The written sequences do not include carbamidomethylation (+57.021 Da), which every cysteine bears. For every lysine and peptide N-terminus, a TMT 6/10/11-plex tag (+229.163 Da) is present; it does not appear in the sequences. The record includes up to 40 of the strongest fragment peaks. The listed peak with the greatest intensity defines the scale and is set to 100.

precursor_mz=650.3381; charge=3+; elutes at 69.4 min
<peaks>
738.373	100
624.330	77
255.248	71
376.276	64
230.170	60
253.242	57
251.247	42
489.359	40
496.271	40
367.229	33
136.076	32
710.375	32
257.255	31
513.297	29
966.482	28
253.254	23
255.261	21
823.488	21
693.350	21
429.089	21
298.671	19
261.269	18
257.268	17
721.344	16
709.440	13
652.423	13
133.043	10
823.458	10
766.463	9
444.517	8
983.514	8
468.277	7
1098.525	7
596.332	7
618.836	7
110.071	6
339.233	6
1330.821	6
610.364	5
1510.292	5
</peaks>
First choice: HEQNIDCGGGYIK (confidence 99%)
PTMs: only the fixed ones
Intensity explained: 60%
Backbone bonds with an ion: 11 of 12
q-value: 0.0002
Order taken from the database: I5-D6
Interpreted peaks:
* 110.071 = H immonium
* 133.043 = C(cam) immonium
* 136.076 = Y immonium
* 230.170 = whole tag
* 339.233 = a(1)
* 367.229 = b(1)
* 376.276 = y(1)
* 468.277 = a(2)
* 489.359 = y(2)
* 496.271 = b(2)
* 596.332 = a(3)
* 624.330 = b(3)
* 652.423 = y(3)
* 709.440 = y(4)
* 710.375 = a(4)
* 721.344 = b(4)-NH3
* 738.373 = b(4)
* 766.463 = y(5)
* 823.488 = y(6)
* 966.482 = b(6)
* 983.514 = y(7)

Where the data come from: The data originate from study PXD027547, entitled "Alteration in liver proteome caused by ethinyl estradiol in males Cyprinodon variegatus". Organism: Cyprinodon variegatus. The sample: run type: fraction series; material: liver; sex: male; TMT mix: 5 ethinyl estradiol 100 ng/L pools and 5 solvent control (DMSO) pools; time: 7 days exposure. The enzyme used for digestion was trypsin. Spectra were acquired on LTQ Orbitrap Elite.